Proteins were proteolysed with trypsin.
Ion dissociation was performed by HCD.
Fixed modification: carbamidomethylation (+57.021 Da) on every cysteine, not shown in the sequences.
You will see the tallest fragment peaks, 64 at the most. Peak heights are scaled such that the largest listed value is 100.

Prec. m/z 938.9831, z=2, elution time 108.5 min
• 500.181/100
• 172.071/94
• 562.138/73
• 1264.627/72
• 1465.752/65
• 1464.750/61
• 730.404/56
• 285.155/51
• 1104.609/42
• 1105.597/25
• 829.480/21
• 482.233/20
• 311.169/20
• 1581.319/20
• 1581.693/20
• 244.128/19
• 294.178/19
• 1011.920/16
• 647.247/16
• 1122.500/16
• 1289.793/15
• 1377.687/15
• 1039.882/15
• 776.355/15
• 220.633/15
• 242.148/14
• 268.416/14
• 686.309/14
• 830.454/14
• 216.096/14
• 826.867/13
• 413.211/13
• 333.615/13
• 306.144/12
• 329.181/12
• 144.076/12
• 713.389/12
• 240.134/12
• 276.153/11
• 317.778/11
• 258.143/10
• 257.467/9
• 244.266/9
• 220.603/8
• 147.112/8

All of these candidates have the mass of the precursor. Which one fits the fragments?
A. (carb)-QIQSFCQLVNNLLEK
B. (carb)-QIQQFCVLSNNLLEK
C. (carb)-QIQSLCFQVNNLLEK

Final answer: C, (carb)-QIQSLCFQVNNLLEK.

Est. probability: 0.99
Matched peaks: 144.076 (a_1+), 147.112 (y_1+), 172.071 (b_1+), 216.096 (int. QS), 242.148 (int. IQ), 258.143 (y_2-H2O+), 276.153 (y_2+), 285.155 (b_2+), 311.169 (int. IQS-H2O), 329.181 (int. IQS), 413.211 (b_3+), 482.233 (b_4-H2O+), 713.389 (y_6-NH3+), 730.404 (y_6+), 829.480 (y_7+), 1104.609 (y_9+), 1264.627 (y_10+), 1464.750 (y_12+), 1465.752 (y_12+ iso1)